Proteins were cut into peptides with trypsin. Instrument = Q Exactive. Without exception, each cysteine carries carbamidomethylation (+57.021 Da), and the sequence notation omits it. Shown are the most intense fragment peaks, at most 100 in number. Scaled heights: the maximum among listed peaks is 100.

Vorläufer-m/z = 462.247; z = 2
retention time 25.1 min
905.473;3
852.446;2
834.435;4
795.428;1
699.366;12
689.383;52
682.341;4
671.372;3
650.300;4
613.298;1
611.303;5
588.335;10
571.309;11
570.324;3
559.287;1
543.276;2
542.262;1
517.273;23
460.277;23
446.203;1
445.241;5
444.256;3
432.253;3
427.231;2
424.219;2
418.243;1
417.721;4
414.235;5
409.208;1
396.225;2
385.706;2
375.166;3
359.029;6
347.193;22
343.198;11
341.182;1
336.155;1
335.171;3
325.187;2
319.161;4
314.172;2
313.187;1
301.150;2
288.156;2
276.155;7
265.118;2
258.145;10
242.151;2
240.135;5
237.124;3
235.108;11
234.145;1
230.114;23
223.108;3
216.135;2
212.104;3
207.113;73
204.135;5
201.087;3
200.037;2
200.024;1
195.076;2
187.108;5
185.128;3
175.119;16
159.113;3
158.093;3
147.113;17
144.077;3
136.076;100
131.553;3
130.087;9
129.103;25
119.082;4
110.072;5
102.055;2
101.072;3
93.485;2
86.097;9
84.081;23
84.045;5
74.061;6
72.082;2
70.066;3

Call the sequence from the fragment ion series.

The precursor, m/z 462.247 with charge state 2+, has neutral mass 922.479 Da.

y ions read from the C-terminal end; the starting point is water plus a proton (19.018):
y1 147.113: +128.095 = K
y2 276.155: +129.042 = E
y3 347.193: +71.038 = A
y4 460.277: +113.084 = L/I
y5 588.335: +128.058 = Q
y6 689.383: +101.048 = T
y7 852.446: +163.063 = Y
MH+ - last y ion: 71.04 = A

b series from the N-terminal end, starting value H+ (1.007):
b2 235.108: +234.101 = a gap (could be A + Y, or F + S, or H + P, in either order)
b3 336.155: +101.047 = T

With a calculated mass of 922.476 Da, AYTQLAEK is the matched peptide. The mass differences alone cannot distinguish L from I.

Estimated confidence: high
Marked peaks: 136.076 imm Y, 207.113 a2, 689.383 y6, 129.103 y1-18, 230.114 int TQ, 84.081 imm K-17, 460.277 y4, 347.193 y3, 147.113 y1, 235.108 b2, 343.198 int TQL, 571.309 y5-17, 588.335 y5, 258.145 y2-18, 130.087 y1-17, 86.097 imm L/I, 276.155 y2, 74.061 imm T, 414.235 int TQLA, 84.045 imm E-18, 417.721 y7-18^2+, 834.435 y7-18, 185.128 int LA, 570.324 y5-18, 212.104 int TQ-18, 101.072 imm Q, 201.087 int AE, 671.372 y6-18, 237.124 int YT-28, 265.118 int YT, 314.172 int LAE, 325.187 int TQL-18, 102.055 imm E, 242.151 int QL, 852.446 y7, 559.287 b5-18, 313.187 int QLA, 336.155 b3, 446.203 b4-18